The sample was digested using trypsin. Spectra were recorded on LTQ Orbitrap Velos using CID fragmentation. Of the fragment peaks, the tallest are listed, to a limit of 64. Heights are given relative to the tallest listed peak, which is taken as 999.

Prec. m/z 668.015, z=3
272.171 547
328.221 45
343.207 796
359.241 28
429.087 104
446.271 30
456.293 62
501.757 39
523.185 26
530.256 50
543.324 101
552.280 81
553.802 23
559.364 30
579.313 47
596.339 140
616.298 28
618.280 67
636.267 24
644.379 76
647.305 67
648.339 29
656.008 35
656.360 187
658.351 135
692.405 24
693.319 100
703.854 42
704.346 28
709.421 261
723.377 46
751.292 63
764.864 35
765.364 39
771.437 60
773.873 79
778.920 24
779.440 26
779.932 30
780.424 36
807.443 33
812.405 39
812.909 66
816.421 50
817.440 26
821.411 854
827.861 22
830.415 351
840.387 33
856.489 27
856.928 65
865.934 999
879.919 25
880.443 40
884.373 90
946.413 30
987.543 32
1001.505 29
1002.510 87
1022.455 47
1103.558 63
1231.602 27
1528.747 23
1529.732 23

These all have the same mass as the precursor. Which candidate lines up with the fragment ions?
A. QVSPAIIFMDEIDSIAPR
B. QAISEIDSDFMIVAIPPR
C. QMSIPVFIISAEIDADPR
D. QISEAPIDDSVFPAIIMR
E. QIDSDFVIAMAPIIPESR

QVSPAIIFMDEIDSIAPR, candidate A. Per candidate, the matched b and y ions number 13 for A, 1 for B, 2 for C, 0 for D and 1 for E.

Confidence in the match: 0.99
Interpreted peaks: 272.171 y2 +PR | 343.207 y3 +A | 456.293 y4 +I | 543.324 y5 +S | 658.351 y6 +D | 771.437 y7 +I | 647.305 y11(2+) | 703.854 y12(2+) +I | 596.339 b6 | 709.421 b7 +I | 856.489 b8 +F | 987.543 b9 +M | 1231.602 b11 +DE | 579.313 b6-17 | 692.405 b7-17 | 1528.747 b14-18 | 1529.732 b14-17 | 523.185 FMDE internal